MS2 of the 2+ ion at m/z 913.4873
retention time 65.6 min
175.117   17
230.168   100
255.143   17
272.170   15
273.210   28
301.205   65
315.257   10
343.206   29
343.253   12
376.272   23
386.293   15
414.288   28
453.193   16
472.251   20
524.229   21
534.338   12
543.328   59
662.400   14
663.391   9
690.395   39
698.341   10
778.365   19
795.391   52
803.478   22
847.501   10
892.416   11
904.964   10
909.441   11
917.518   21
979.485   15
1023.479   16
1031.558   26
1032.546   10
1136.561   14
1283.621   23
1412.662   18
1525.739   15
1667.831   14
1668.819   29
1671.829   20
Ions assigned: 175.117 y1; 272.170 y2; 343.206 y3; 472.251 y4; 698.341 y6; 795.391 y7; 909.441 y8; 1023.479 y9; 1136.561 y10; 1283.621 y11; 1412.662 y12; 1525.739 y13; 301.205 b1; 414.288 b2; 543.328 b3; 690.395 b4; 803.478 b5; 917.518 b6; 1031.558 b7; 255.143 y2-NH3; 778.365 y7-NH3; 892.416 y8-NH3; 273.210 a1; 386.293 a2; 662.400 a4; 904.964 precursor-NH3++; 453.193 int. PPEE; 524.229 int. PPEEA; 230.168 intact tag
Possible identities:
#1 (tmt)-AIEFLNNPPEEAPR - 99%
Modified residues: a TMT 6/10/11-plex tag on the N-terminus
Formula: C79[13C]4H129N20[15N]O25
Monoisotopic mass: 1824.9573 Da
Bonds covered: 12 of 13
Order taken from the database: P9-E10

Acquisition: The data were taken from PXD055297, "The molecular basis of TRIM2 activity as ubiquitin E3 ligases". The study covers Homo sapiens and Mus musculus. Experimental condition: method: TMT isobaric labelling, high pH reversed-phase fractionation, nanoLC-MS/MS DDA; fraction: fraction 11. Proteins were proteolysed with trypsin. MS/MS fragmentation: HCD.